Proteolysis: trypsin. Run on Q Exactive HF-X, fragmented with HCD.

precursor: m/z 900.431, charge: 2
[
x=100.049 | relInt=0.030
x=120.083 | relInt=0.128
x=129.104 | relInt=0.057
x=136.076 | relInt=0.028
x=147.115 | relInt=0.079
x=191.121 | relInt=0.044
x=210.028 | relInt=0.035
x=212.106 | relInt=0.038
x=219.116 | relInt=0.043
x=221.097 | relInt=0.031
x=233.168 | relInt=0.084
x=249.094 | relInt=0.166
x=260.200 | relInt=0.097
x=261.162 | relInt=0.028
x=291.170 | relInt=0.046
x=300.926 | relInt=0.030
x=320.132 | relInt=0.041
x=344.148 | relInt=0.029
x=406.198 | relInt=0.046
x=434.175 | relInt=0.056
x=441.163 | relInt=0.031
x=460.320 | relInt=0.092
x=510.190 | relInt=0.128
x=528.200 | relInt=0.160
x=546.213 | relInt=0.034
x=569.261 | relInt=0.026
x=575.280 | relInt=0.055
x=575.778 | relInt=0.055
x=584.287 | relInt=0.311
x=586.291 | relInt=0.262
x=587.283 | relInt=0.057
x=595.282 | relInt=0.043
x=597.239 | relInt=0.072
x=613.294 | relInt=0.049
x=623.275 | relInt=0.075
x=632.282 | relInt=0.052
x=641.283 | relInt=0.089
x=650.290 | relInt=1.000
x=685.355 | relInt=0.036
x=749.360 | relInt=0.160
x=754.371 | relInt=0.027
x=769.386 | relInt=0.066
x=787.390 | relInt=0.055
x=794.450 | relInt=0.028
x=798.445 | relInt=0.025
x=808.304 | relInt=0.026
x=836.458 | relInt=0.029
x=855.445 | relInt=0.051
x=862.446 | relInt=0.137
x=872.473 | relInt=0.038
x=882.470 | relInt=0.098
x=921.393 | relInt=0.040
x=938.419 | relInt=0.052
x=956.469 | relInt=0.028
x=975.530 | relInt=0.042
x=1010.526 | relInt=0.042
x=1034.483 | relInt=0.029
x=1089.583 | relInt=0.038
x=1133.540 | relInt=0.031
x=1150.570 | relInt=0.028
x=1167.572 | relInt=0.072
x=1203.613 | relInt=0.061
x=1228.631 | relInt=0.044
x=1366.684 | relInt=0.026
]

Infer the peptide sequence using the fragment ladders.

The precursor has m/z 900.431 and charge 2+, which gives a neutral mass of 1798.847 Da.

Stepping through the y ions from the C-terminus, beginning from water plus a proton (19.018):
y1 147.115: +128.097 = K
y3 291.170: +144.055 = maybe G + S; order not shown
y4 406.198: +115.028 = D
y6 650.290: +244.092 = maybe M(+15.99) + P; order not shown
y7 749.360: +99.070 = V
y8 862.446: +113.086 = L/I
y9 975.530: +113.084 = L/I
y10 1089.583: +114.053 = N
y11 1203.613: +114.030 = N
y12 1366.684: +163.071 = Y
The last y ion falls 433.17 short of MH+, which corresponds to an unassigned stretch

b-ion ladder, read starting at the N-terminus, from a single proton (1.007):
b2 249.094: +248.087 = maybe M(+15.99) + T; order not shown
b3 320.132: +71.038 = A
b4 434.175: +114.043 = N
b5 597.239: +163.064 = Y
b(n) 938.419: +341.180 = an unassigned stretch
b(n) 1150.570: +212.151 = maybe L/I + V; order not shown

So far the sequence reads [248.087]ANYNNLLV[244.092]D[144.055]K, with masses in place of the unread parts. L stands for leucine or isoleucine, which have the same mass.

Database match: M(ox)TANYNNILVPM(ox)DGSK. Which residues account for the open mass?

- M(ox)T: calculated 248.083, observed 248.087
- PM(ox): calculated 244.088, observed 244.092
- GS: calculated 144.053, observed 144.055
Its calculated mass is 1798.823 Da, and the precursor gives 1798.847.

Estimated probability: 99%
Ion assignments:
* 650.290 = y6
* 586.291 = y6-CH4SO
* 249.094 = b2
* 749.360 = y7
* 862.446 = y8
* 147.115 = y1
* 597.239 = b5
* 1203.613 = y11
* 129.104 = y1-H2O
* 434.175 = b4
* 632.282 = y6-H2O
* 938.419 = b8
* 406.198 = y4
* 291.170 = y3
* 975.530 = y9
* 320.132 = b3
* 921.393 = b8-NH3
* 1089.583 = y10
* 1133.540 = b10-NH3
* 221.097 = a2
* 1034.483 = b9-NH3
* 136.076 = imm(Y)
* 1150.570 = b10
* 808.304 = b7-NH3
* 1366.684 = y12
* 798.445 = y8-CH4SO